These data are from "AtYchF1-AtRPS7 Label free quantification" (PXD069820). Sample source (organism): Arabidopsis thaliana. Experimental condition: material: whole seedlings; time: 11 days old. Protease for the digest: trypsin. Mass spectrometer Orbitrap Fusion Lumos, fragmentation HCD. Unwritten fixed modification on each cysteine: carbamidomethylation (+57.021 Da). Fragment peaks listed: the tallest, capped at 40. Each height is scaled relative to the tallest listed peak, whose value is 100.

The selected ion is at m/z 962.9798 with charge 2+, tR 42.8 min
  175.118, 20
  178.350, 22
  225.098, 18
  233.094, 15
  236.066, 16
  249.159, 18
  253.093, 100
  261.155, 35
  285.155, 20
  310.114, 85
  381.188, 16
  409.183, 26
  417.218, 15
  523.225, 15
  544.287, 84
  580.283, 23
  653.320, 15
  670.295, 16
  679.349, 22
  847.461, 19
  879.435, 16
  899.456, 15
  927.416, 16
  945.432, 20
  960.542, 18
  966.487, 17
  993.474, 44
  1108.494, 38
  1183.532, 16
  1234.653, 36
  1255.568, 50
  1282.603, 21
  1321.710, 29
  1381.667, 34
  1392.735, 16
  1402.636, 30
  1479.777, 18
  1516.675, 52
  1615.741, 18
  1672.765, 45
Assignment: GINAVCTHLGCVVPWNK
Probability correct: 60%
Alternative assignments: -
Fragment matches: {"261.155": "y2+", "285.155": "b3+", "544.287": "y4+", "966.487": "b9+", "1183.532": "b11+", "1282.603": "b12+", "1381.667": "b13+"}